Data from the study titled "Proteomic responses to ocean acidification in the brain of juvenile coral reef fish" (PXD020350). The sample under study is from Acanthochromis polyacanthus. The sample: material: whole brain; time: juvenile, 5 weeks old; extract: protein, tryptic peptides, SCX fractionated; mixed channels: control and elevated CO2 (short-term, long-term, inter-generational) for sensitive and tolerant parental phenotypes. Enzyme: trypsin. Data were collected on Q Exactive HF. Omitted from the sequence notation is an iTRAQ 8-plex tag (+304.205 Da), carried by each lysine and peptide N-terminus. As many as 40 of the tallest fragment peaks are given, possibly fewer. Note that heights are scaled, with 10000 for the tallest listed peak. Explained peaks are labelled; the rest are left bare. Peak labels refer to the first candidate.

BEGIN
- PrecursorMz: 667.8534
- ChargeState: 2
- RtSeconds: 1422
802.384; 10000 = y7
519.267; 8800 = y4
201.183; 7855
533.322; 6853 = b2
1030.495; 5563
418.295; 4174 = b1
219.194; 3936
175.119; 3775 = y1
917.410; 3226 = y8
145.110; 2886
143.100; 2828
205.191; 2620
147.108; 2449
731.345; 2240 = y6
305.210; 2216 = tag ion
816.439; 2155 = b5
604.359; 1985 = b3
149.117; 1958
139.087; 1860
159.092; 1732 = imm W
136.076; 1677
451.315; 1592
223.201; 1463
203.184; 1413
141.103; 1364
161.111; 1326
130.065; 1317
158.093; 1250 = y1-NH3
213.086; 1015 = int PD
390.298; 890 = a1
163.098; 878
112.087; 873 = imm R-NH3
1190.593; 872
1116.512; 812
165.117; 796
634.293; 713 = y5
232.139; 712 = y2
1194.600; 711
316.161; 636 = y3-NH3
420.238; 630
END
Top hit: LDAPDWTGR
Confidence in the match: very strong
Mods: only the fixed ones
Calculated mass: 1333.6933 Da
Explained intensity: 53%
Backbone bonds with an ion: 7 of 8